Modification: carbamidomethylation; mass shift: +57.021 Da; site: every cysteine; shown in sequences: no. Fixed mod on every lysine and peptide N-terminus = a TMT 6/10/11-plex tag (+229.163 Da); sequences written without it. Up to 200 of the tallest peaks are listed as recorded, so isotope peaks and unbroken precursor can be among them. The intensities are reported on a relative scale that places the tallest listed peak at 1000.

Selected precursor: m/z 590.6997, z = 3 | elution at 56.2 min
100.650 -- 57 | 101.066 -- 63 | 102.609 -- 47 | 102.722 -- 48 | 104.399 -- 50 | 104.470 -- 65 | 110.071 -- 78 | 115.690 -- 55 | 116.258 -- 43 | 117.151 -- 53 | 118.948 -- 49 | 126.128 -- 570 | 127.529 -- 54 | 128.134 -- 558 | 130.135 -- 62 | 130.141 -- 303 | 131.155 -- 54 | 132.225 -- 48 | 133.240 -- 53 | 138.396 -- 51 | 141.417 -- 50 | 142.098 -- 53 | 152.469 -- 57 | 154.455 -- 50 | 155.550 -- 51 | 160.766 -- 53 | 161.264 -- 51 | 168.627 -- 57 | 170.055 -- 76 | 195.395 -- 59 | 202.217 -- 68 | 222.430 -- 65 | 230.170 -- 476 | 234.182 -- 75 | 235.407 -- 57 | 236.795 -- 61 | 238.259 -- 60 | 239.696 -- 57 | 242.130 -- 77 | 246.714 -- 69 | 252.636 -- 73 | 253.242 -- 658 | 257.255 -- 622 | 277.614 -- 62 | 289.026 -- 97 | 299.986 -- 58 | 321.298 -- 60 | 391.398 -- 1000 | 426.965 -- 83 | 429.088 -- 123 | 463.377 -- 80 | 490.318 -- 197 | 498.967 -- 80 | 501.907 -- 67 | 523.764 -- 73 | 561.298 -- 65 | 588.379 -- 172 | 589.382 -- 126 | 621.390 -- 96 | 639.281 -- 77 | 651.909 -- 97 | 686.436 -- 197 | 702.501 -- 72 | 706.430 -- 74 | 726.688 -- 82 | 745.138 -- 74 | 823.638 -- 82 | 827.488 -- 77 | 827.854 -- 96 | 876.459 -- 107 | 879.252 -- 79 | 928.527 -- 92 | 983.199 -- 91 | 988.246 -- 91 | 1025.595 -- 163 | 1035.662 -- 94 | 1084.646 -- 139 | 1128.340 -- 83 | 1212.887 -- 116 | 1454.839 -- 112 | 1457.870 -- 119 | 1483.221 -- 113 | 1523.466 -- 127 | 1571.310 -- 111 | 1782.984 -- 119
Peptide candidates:
* SAKPAGNPVNK [0.90]
Molecular formula: C70[13C]12H139N18[15N]3O21
Mass error: +0.3 ppm
Protein: Small ribosomal subunit protein eS24 (MGAL_10B046296, A0A8B6BL09)
Protein positions: 187-197
Taxon: Mytilus galloprovincialis
Precursor neutral mass: 1769.077 Da
Matched peaks: tag reporter at 126.13, tag reporter at 128.13, intact tag at 230.17, tag reporter at 130.14, y4 at 686.44, y2 at 490.32, y8 at 1025.60, b7 at 1084.65, y7 at 928.53, tag reporter at 130.14

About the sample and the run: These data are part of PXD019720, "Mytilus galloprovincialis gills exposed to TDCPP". The material is from Mytilus galloprovincialis. Experimental condition: run type: fraction series; material: gills; mixed conditions: control, solvent control (acetone) and TDCPP 10 µg/L at 7 and 28 days; extract: high pH reversed-phase peptide fraction; fraction: fraction 7. Proteins were cut into peptides with trypsin. Run on LTQ Orbitrap Elite.